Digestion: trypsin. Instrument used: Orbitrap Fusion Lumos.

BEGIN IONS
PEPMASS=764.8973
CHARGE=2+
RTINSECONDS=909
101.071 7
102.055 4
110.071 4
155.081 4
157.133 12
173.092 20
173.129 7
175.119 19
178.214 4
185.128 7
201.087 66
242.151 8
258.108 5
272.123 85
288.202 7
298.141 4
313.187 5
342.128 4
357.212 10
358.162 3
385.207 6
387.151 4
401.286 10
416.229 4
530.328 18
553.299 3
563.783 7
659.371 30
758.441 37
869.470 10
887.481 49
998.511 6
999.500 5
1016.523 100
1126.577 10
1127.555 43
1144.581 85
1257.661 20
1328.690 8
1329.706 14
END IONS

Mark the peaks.
ion	m/z
Q immonium	101.071
E immonium	102.055
internal AL-CO	157.133
a2	173.092
y1	175.119
internal AL	185.128
b2	201.087
internal LQ	242.151
internal QE	258.108
b3	272.123
y2	288.202
internal ALQ	313.187
a4	357.212
internal EEV	358.162
b4	385.207
internal QEE	387.151
y3	401.286
y4	530.328
y9-H2O²⁺	563.783
y5	659.371
y6	758.441
y7-H2O	869.470
y7	887.481
y8-H2O	998.511
y8-NH3	999.500
y8	1016.523
y9-H2O	1126.577
y9-NH3	1127.555
y9	1144.581
y10	1257.661

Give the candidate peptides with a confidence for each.
AEALQEEVEELLR (confidence 0.99)